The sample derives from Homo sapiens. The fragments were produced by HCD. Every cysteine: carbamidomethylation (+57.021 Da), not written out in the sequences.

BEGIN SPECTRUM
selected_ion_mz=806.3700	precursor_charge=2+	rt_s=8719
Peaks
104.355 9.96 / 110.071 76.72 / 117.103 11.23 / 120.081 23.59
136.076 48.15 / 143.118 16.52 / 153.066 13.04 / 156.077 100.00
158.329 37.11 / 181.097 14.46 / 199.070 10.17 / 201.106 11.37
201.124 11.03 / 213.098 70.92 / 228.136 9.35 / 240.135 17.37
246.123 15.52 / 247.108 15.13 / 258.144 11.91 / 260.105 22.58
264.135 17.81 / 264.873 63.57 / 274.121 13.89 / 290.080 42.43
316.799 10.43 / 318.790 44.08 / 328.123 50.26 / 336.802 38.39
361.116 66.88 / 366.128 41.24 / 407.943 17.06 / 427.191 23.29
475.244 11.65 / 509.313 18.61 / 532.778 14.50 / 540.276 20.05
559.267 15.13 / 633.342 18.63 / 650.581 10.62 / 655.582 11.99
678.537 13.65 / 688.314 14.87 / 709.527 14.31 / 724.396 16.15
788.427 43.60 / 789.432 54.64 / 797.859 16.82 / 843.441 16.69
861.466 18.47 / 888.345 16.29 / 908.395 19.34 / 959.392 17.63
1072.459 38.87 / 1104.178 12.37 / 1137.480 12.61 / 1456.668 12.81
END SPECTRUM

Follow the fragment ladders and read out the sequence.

Charge 2+ and m/z 806.3700 put the neutral mass of the precursor at 1610.725 Da.

For the y series, read from the C-terminus and start from water plus a proton (19.018):
y1 156.077: +137.059 = H
y2 213.098: +57.021 = G
y3 328.123: +115.025 = D
y4 427.191: +99.068 = V
y5 540.276: +113.085 = L/I
y7 724.396: +184.120 = a gap that could be A + L/I
y8 861.466: +137.070 = H
End of the y ladder to MH+: 750.27 = residues not identified by this step

Reading from the N-terminal end, the b series starts at a proton (1.007):
b2 290.080: +289.073 = a gap that could be C(+57.02) + E
b3 361.116: +71.036 = A
b 888.345: +527.229 = residues not identified by this step
b 959.392: +71.047 = A
b 1072.459: +113.067 = L/I
b 1456.668: +384.209 = residues not identified by this step
Subtract the last b ion from the whole peptide (MH+, less water): 137.05 = H

Joining the ladders at b 361.116 and y 861.466: 390.16 = residues not identified by this step

What the steps support is [289.073 Da]A[390.16 Da]HALLVDGH; they leave the rest open. Any L could be I.

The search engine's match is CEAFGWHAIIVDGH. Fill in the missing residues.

289.073: C(cam)E, 289.073 by calculation
390.16: FGW, 390.169 by calculation
Calculated mass 1610.730 Da; observed 1610.725 Da.

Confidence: very strong
Assignments:
immonium H: 110.071
immonium F: 120.081
y1: 156.077
y2: 213.098
b2: 290.080
y3: 328.123
b3: 361.116
y4: 427.191
y5: 540.276
y7: 724.396
precursor-NH3²⁺: 797.859
y8-H2O: 843.441
y8: 861.466
b7: 888.345
b8: 959.392
b9: 1072.459
b13: 1456.668